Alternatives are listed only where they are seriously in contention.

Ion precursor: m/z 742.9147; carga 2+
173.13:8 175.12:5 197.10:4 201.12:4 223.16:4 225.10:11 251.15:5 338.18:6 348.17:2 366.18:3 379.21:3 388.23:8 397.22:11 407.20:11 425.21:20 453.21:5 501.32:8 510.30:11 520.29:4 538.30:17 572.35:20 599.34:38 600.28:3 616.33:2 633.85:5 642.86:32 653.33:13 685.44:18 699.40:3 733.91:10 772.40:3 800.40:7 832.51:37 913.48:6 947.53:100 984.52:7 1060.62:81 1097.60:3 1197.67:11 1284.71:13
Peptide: SLSHLDFLAINVR
Confidence: 99%
Other contenders: none close
PTMs: none; Formula: C67H109N19O19; Calculated mass: 1483.8147 Da; Mass error: +0.1 ppm; Intensity explained: 98%; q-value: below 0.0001; Source protein: 50S ribosomal protein L25 (rplY, A0A0D8FUX0); Organism: Ferrimicrobium acidiphilum; Order taken from the database: N11-V12
Ions assigned: 173.13: a2, 175.12: y1, 197.10: internal SH-CO, 201.12: b2, 223.16: internal HL-CO, 225.10: internal SH, 251.15: internal HL, 338.18: internal LSH, 366.18: internal HLD, 388.23: y3, 397.22: a4, 407.20: b4-H2O, 425.21: b4, 453.21: internal SHLD, 501.32: y4, 510.30: a5, 520.29: b5-H2O, 538.30: b5, 572.35: y5, 599.34: y10 2+, 633.85: y11-H2O 2+, 642.86: y11 2+, 653.33: b6, 685.44: y6, 699.40: y12 2+, 733.91: prec-H2O 2+, 772.40: a7, 800.40: b7, 832.51: y7, 913.48: b8, 947.53: y8, 984.52: b9, 1060.62: y9, 1097.60: b10, 1197.67: y10, 1284.71: y11

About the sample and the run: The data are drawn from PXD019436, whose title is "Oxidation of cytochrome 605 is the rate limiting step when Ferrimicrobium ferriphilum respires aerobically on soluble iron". Sample from Ferrimicrobium acidiphilum DSM 19497. Experimental condition: strain: DSM 19497; material: cells. The protein sample was treated with trypsin for digestion. Mass spectrometer: Orbitrap Fusion. Fragmentation method: HCD.